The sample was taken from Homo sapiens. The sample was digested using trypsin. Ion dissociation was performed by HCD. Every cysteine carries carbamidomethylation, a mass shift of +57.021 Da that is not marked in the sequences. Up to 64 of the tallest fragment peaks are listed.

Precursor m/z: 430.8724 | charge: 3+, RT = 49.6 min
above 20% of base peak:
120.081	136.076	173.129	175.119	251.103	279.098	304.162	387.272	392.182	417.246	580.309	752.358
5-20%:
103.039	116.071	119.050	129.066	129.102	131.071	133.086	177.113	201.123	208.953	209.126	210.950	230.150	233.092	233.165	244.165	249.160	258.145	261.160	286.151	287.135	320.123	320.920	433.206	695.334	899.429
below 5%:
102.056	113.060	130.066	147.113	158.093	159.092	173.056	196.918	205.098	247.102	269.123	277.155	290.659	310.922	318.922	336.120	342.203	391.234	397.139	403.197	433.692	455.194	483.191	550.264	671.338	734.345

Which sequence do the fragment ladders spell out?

At charge 3+, a precursor m/z of 430.8724 gives a neutral mass of 1289.595 Da.

y ladder as read from the C-terminus, with water plus a proton (19.018) as the base:
y1 175.119: +156.101 = R
y2 304.162: +129.043 = E
y3 417.246: +113.084 = L/I
y4 580.309: +163.063 = Y
y5 695.334: +115.025 = tentatively D
y6 752.358: +57.024 = G
y7 899.429: +147.071 = F
Spacing between the final y ion and MH+: 391.17 = a gap (residues unknown)

We read the b series from the N-terminus, starting from a proton (1.007):
b2 279.098: +278.091 = a gap (could be D + Y, or F + M, or M + M(+15.99), in either order)
b3 392.182: +113.084 = L/I

These singly charged ions give only part of the sequence: [278.091]LFG[115.025]YLER. Leu and Ile weigh the same, so both are written L.

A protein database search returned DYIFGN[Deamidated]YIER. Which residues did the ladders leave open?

The gap of 278.091 is DY, calculated 278.090.
The gap of 115.025 is N[Deamidated], calculated 115.027.
Total: 1289.593 Da calculated, 1289.595 Da from the precursor.

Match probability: 99%
Peak annotations: imm. E 102.06, imm. F 120.08, imm. Y 136.08, y1-NH3 158.09, int. GN[Deamidated] 173.06, y1 175.12, int. FG 205.10, y3++ 209.13, int. IF-CO 233.17, int. YI-CO 249.16, a2 251.10, int. IF 261.16, int. YI 277.16, b2 279.10, y2-H2O 286.15, y2-NH3 287.14, y4++ 290.66, y2 304.16, int. FGN[Deamidated] 320.12, int. GN[Deamidated]Y 336.12, b3 392.18, y3 417.25, int. IFGN[Deamidated] 433.21, int. FGN[Deamidated]Y 483.19, y4 580.31, y5 695.33, y6-H2O 734.35, y6 752.36, y7 899.43